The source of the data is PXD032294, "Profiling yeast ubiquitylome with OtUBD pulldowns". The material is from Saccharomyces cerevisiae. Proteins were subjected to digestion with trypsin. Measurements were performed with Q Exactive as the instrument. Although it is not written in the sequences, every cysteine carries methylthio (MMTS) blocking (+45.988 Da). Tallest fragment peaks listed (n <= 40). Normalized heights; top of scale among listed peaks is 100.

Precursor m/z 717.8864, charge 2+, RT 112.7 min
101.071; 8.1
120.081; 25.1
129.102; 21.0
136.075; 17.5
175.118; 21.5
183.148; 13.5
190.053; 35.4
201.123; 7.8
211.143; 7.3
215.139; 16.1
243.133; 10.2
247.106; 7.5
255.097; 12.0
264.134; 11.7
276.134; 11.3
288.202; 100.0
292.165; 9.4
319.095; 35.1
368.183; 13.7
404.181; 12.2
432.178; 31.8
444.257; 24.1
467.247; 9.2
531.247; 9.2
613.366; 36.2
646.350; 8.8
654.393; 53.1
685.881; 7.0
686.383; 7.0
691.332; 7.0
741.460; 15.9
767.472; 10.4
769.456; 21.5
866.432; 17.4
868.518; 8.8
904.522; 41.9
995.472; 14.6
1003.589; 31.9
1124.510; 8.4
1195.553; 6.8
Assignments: 175.118 is y1; 288.202 is y2; 613.366 is y5; 741.460 is y6; 904.522 is y7; 1003.589 is y8; 190.053 is b1; 319.095 is b2; 432.178 is b3; 531.247 is b4; 255.097 is b2-CH4SO; 368.183 is b3-CH4SO; 467.247 is b4-CH4SO; 404.181 is a3; 685.881 is precursor-CH4SO 2+; 183.148 is int PL-CO; 211.143 is int PL; 215.139 is int EI-CO; 243.133 is int EI; 292.165 is int YK; 136.075 is Imm-Y; 686.383 is precursor-CH4SO 2+ iso1
Proposed peptide: (ac)-M(ox)EIVYKPLDIR (prob. 99%)
Mods: acetylation on the N-terminus and oxidation on M1
Formula: C65H107N15O19S
Calculated monoisotopic mass: 1433.7588 Da
Matched intensity: 64%
Bonds covered: 8 of 10
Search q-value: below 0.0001
Protein: N-alpha-acetyltransferase 30 (MAK3, Q03503)
Location: 1-11
Species: Saccharomyces cerevisiae
Observed mass: 1433.758 Da